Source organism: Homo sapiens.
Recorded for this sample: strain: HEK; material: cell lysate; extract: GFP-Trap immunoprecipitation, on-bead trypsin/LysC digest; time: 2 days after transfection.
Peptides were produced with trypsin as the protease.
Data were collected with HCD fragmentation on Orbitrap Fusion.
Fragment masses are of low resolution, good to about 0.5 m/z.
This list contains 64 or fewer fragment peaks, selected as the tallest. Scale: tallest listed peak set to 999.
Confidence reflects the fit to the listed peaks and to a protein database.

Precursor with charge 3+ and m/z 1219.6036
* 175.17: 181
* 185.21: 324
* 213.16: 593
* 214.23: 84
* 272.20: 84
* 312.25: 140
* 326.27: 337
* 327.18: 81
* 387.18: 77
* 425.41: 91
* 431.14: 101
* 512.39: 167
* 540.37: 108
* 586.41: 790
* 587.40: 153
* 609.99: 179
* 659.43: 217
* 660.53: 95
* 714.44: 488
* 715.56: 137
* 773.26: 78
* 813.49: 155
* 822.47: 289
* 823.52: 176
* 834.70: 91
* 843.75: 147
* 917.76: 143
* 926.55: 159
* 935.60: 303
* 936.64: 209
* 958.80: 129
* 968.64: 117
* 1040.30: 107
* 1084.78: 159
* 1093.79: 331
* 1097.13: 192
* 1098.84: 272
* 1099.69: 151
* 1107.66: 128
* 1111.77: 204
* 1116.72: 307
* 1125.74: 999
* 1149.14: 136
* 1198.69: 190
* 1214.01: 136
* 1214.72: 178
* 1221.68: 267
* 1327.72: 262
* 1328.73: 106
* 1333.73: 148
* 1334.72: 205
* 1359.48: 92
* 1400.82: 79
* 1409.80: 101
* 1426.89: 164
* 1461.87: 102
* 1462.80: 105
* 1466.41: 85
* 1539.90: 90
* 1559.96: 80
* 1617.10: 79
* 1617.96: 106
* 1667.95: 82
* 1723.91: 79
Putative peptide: VLIVDWDVHHGQGTQFTFDQDPSVLYFSIHR
Confidence: 0.99
Elemental formula: C169H242N44O48
Precursor error: +1.1 ppm
Intensity explained: 40%
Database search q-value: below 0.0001
Identified fragments:
- y1, 175.17
- y2, 312.25
- y4, 512.39
- y5, 659.43
- y6, 822.47
- y7, 935.60
- y10^2, 609.99
- y11, 1333.73
- y12, 1461.87
- y14, 1723.91
- y23^2, 1359.48
- y25^2, 1466.41
- y29^3, 1149.14
- b2, 213.16
- b3, 326.27
- b5, 540.37
- b10, 1214.72
- b15^2, 843.75
- b19^2, 1098.84
- b14-H2O, 1539.90
- b15-H2O^2, 834.70
- a2, 185.21
- a7, 813.49
- b4 or y3, 425.41
- y5+i, 660.53
- y7+i, 936.64
- y12+i, 1462.80